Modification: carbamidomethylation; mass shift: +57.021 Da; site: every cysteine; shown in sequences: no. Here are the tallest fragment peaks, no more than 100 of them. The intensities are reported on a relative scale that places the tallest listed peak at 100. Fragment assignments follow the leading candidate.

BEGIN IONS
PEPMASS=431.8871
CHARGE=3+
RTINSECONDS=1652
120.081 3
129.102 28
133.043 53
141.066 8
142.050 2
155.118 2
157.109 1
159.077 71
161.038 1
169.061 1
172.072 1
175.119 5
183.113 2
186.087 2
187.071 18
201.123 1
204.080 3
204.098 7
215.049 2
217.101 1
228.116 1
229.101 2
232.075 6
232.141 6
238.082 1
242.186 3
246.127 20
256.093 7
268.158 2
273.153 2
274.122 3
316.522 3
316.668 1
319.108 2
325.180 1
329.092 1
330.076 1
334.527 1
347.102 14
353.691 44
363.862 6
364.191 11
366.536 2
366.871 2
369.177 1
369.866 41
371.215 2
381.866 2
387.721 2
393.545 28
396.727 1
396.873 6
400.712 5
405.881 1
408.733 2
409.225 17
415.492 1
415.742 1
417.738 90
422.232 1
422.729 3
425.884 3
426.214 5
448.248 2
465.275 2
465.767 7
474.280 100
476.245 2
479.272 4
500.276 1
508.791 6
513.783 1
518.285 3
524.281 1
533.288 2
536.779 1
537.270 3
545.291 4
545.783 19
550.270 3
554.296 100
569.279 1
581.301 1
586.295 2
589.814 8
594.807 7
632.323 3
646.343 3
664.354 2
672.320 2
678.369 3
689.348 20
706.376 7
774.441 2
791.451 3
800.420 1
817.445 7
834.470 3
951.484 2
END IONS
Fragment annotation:
120.081: immonium F
133.043: immonium C(cam)
157.109: y1-H2O
159.077: a2
169.061: b2-H2O
172.072: GN internal
175.119: y1
187.071: b2
204.080: AC-CO internal
232.075: AC internal
232.141: y2
242.186: LK internal
246.127: CL-CO internal
268.158: y4(2+)
274.122: CL internal
316.522: y8(3+)
316.668: y5-NH3(2+)
319.108: a3
325.180: y5(2+)
329.092: b3-H2O
347.102: b3
353.691: y6(2+)
369.866: y9(3+)
371.215: y3-NH3
393.545: y10(3+)
409.225: y7-NH3(2+)
417.738: y7(2+)
425.884: precursor-H2O(3+)
426.214: precursor-NH3(3+)
465.767: y8-NH3(2+)
474.280: y8(2+)
518.285: y4-NH3
545.783: y9-NH3(2+)
554.296: y9(2+)
581.301: y10-NH3(2+)
589.814: y10(2+)
632.323: y5-NH3
689.348: y6-NH3
706.376: y6
817.445: y7-NH3
834.470: y7
Ranking:
1. DACLKGNFRGR [99%]
PTMs: only the fixed ones; Formula: C53H88N20O16S; Theoretical neutral mass: 1292.6408 Da; Precursor mass error: -1.0 ppm; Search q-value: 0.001; Precursor neutral mass: 1292.639 Da; Termini: one end was not made by the enzyme; Residues the ladder does not order: F8-R9

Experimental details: Proteins were subjected to digestion with Asp-N. Acquired on Orbitrap Exploris 480 with HCD.